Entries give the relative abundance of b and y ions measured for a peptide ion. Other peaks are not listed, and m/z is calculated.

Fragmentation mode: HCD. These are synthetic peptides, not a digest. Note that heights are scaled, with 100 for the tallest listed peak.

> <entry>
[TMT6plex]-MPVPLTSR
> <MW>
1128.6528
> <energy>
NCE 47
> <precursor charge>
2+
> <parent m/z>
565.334
ProductMz      INTENSITY [%]  assignment
============================================
769.457        40             y7
767.469        4              b5
672.404        4              y6
654.385        2              b4
573.336        39             y5
557.332        92             b3
476.283        4              y4
458.263        29             b2
363.199        18             y3
361.211        100            b1
287.171        2              y5²⁺
262.151        18             y2
175.119        69             y1
END

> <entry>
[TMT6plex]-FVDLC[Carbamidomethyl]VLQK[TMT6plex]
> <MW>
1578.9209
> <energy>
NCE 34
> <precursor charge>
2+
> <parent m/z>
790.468
ProductMz      INTENSITY [%]  assignment
============================================
1204.660       12             b8
1203.697       13             y8
1104.628       16             y7
1076.601       14             b7
989.602        39             y6
963.517        20             b6
876.517        23             y5
864.449        25             b5
716.487        17             y4
704.418        22             b4
617.418        39             y3
591.334        100            b3
504.334        36             y2
476.307        29             b2
377.239        53             b1
376.276        49             y1
END

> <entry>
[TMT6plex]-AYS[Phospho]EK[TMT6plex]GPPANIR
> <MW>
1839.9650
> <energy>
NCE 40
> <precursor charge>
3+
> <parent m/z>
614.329
ProductMz      INTENSITY [%]  assignment
============================================
724.410        28             y7
667.389        26             y6
605.859        17             y9²⁺
587.799        12             b6²⁺
570.336        16             y5
559.288        4              b5²⁺
541.338        24             y8²⁺
464.271        21             b2
402.246        4              y3
301.207        48             b1
288.203        12             y2
175.119        100            y1
END

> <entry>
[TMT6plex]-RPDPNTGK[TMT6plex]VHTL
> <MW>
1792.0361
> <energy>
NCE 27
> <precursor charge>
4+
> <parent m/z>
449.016
ProductMz      INTENSITY [%]  assignment
============================================
598.351        31             b3
520.972        33             b10³⁺
475.286        31             b9³⁺
442.263        6              b8³⁺
370.208        3              y3
299.679        100            b3²⁺
233.150        11             y2
END

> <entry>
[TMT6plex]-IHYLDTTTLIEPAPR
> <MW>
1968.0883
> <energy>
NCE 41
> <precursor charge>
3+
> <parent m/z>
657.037
ProductMz      INTENSITY [%]  assignment
============================================
1213.642       4              y11
1098.615       4              y10
997.568        6              y9
972.535        2              b6
896.520        14             y8
871.488        18             b5
795.472        14             y7
756.461        10             b4
682.388        26             y6
663.867        2              y12²⁺
643.377        36             b3
569.304        17             y5
486.771        8              b6²⁺
480.313        100            b2
448.764        1              y8²⁺
440.262        90             y4
436.247        52             b5²⁺
398.240        1              y7²⁺
378.734        11             b4²⁺
343.254        41             b1
343.209        4              y3
322.192        27             b3²⁺
272.172        15             y2
240.660        14             b2²⁺
220.634        3              y4²⁺
175.119        24             y1
END

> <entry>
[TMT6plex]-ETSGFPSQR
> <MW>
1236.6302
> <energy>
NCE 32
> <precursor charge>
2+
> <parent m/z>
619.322
ProductMz      INTENSITY [%]  assignment
============================================
1063.526       23             b8
935.467        15             b7
879.432        42             y8
848.435        2              b6
778.384        15             y7
751.382        100            b5
691.352        9              y6
634.331        4              y5
604.314        42             b4
547.292        9              b3
487.262        13             y4
460.260        9              b2
359.213        24             b1
303.178        3              y2
175.119        34             y1
END

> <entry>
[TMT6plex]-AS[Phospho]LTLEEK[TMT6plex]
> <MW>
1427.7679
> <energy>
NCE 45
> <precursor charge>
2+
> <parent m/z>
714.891
ProductMz      INTENSITY [%]  assignment
============================================
961.577        5              y6
848.493        11             y5
747.445        15             y4
634.361        29             y3
505.318        44             y2
468.206        4              b2
376.276        100            y1
301.207        78             b1
END

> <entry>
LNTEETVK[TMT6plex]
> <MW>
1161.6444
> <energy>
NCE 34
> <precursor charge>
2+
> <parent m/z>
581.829
ProductMz      INTENSITY [%]  assignment
============================================
935.525        44             y6
834.477        34             y5
705.434        82             y4
576.392        83             y3
475.344        57             y2
458.225        5              b4
376.276        100            y1
329.182        16             b3
228.134        46             b2
END

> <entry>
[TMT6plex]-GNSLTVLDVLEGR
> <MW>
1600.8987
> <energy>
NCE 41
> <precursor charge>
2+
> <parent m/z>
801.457
ProductMz      INTENSITY [%]  assignment
============================================
1370.773       2              b11
1315.722       3              y12
1241.730       3              b10
1201.679       6              y11
1128.646       7              b9
1114.647       6              y10
1029.578       50             b8
1001.563       10             y9
914.551        7              b7
900.515        6              y8
801.446        100            y7
702.398        39             b5
688.362        8              y6
658.364        7              y12²⁺
601.351        25             b4
573.336        92             y5
488.267        24             b3
474.267        7              y4
401.235        17             b2
361.183        7              y3
287.192        11             b1
232.140        49             y2
175.119        23             y1
END